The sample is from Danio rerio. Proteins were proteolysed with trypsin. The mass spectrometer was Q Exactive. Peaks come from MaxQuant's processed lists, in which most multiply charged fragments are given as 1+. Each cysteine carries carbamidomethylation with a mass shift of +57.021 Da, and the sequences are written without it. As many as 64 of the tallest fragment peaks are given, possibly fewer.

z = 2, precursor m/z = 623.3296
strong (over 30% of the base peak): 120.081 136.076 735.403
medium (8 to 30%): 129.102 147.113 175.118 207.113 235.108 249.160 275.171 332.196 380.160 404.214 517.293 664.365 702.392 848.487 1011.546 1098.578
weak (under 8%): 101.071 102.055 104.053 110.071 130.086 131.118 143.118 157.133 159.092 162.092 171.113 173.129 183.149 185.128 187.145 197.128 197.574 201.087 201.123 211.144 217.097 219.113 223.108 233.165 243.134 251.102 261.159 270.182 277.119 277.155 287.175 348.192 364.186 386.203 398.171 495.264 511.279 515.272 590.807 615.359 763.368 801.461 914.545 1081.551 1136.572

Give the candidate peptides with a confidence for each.
FSYLAFIEGAK
Posterior probability: 0.99
Also possible: nothing close

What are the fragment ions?
y1: 147.113
y3: 275.171
y4: 404.214
y5: 517.293
y6: 664.365
y7: 735.403
y8: 848.487
y9: 1011.546
y10: 1098.578
b2: 235.108
b3: 398.171
y1-H2O: 129.102
y1-NH3: 130.086
y2-NH3: 201.123
y4-H2O: 386.203
b2-H2O: 217.097
b3-H2O: 380.160
a2: 207.113
internal-LA-CO: 157.133
internal-LA: 185.128
internal-AF: 219.113
internal-SY-CO: 223.108
internal-FI-CO: 233.165
internal-IE: 243.134
internal-YL-CO: 249.160
internal-SY: 251.102
internal-FI: 261.159
internal-YL: 277.155
internal-LAF: 332.196
internal-YLA: 348.192
internal-SYL: 364.186
Imm-E: 102.055
Imm-F: 120.081
Imm-Y: 136.076